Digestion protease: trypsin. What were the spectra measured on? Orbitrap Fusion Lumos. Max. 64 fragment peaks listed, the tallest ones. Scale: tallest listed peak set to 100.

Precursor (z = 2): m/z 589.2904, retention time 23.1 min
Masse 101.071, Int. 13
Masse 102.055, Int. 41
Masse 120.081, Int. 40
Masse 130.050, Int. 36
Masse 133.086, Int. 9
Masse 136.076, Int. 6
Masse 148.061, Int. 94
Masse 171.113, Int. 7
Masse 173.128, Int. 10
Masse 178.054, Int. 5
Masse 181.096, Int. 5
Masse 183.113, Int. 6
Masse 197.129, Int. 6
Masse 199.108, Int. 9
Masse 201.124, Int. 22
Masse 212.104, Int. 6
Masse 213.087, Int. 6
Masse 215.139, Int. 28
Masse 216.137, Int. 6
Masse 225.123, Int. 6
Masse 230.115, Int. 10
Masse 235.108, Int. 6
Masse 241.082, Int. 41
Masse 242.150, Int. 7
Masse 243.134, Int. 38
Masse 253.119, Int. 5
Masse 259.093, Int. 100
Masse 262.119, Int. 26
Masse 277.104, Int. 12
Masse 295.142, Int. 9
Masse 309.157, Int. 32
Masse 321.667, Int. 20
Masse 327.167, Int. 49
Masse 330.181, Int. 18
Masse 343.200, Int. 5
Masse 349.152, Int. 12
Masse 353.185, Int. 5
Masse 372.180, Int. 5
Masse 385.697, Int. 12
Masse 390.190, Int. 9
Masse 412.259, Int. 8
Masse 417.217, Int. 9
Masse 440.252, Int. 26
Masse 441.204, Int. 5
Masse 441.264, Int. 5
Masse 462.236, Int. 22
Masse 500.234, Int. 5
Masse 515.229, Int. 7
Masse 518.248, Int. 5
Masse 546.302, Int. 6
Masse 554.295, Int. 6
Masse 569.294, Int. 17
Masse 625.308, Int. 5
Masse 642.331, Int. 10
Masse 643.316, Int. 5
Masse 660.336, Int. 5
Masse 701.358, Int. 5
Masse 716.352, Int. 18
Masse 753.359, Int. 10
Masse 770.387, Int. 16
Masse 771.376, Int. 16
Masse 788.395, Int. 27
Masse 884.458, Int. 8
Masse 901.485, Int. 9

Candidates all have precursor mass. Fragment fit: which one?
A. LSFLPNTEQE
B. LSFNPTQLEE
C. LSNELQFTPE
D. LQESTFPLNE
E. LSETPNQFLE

B. Match counts for b and y ions: 2 for A, 10 for B, 2 for C, 2 for D and 2 for E.

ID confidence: near certain
What each peak is:
  148.06 y1
  277.10 y2
  390.19 y3
  518.25 y4
  716.35 y6
  201.12 b2
  462.24 b4
  660.34 b6
  788.40 b7
  901.49 b8
  130.05 y1-H2O
  259.09 y2-H2O
  372.18 y3-H2O
  500.23 y4-H2O
  183.11 b2-H2O
  330.18 b3-H2O
  642.33 b6-H2O
  643.32 b6-NH3
  770.39 b7-H2O
  771.38 b7-NH3
  884.46 b8-NH3
  173.13 a2
  171.11 int PT-CO
  181.10 int PT-H2O
  199.11 int PT
  212.10 int NP
  215.14 int LE-CO
  225.12 int LE-H2O
  230.12 int TQ
  235.11 int SF
  242.15 int QL
  243.13 int LE
  262.12 int FN
  309.16 int PTQ-H2O
  327.17 int PTQ
  343.20 int TQL
  349.15 int SFN
  440.25 int PTQL
  569.29 int PTQLE
  101.07 immonium Q
  102.06 immonium E
  120.08 immonium F